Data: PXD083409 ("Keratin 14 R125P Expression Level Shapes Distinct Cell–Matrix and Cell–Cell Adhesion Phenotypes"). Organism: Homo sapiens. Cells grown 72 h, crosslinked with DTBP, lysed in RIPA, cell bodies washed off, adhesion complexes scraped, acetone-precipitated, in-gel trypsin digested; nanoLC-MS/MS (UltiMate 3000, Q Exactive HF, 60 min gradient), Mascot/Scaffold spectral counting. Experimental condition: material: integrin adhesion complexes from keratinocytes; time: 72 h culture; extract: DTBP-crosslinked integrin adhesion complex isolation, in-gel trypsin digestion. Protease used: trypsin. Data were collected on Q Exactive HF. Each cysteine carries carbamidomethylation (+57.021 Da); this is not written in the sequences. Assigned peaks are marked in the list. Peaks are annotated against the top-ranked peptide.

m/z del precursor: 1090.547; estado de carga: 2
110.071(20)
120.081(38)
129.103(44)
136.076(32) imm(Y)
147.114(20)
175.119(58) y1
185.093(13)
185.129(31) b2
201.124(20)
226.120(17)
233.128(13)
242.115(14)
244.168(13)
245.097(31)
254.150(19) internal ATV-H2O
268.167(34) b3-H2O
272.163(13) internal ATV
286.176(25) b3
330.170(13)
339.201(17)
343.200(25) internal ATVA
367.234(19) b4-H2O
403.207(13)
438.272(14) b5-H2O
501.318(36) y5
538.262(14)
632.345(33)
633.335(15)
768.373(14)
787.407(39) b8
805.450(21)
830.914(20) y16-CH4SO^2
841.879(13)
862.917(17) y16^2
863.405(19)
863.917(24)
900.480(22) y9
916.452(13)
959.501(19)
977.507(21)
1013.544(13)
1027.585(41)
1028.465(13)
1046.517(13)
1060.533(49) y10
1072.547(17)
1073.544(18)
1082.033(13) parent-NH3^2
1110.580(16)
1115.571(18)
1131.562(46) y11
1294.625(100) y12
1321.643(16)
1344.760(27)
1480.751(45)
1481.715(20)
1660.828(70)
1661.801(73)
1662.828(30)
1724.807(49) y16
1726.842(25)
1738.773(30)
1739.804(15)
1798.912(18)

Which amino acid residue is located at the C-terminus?
Arginine (R)

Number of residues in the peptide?
A total of 21 residues.

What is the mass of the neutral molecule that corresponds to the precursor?
The expression (m/z − 1.00728) × 2 evaluates to 2179.079 Da.

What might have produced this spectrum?
  LATVAPM[Oxidation]SVYACLGNDAAAIR: 0.99

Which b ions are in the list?
b2, b3 and b8.

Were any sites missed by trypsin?
Missed cleavages: none.

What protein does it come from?
Nucleoporin NUP188 (NUP188, Q5SRE5), residues 878 to 898.

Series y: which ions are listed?
y1, y5, y9, y10, y11, y12 and y16.